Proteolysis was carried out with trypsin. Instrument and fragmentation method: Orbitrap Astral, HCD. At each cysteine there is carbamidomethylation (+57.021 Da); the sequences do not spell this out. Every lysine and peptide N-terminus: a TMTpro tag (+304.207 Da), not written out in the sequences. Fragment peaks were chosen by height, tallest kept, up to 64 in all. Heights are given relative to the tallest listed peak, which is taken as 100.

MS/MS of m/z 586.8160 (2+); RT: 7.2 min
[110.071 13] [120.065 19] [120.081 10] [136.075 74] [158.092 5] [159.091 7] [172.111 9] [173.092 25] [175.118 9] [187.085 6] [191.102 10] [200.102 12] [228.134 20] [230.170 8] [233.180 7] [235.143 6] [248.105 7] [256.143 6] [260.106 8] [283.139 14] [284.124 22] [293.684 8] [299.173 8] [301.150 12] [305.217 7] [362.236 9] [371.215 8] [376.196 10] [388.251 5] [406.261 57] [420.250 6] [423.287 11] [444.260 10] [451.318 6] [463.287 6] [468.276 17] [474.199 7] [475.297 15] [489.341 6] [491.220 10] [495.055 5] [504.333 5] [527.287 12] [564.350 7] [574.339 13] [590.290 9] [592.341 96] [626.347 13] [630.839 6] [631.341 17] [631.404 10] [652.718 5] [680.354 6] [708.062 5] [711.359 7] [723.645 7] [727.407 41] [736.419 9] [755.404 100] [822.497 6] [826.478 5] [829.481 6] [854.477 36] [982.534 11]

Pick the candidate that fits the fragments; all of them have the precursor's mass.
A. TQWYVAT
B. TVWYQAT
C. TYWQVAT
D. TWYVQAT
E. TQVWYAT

Pick D, TWYVQAT. In terms of matched b and y ions, the counts are 4 for A, 5 for B, 5 for C, 7 for D and 4 for E.

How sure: almost certain
Fragment assignments: 120.065 -> y1 +T | 191.102 -> y2 +A | 406.261 -> b1 +T | 592.341 -> b2 +W | 755.404 -> b3 +Y | 854.477 -> b4 +V | 982.534 -> b5 +Q | 173.092 -> y2-H2O | 301.150 -> y3-H2O | 564.350 -> a2 | 727.407 -> a3 | 826.478 -> a4 | 200.102 -> internal QA | 228.134 -> internal VQ | 299.173 -> internal VQA | 136.075 -> Imm-Y | 159.091 -> Imm-W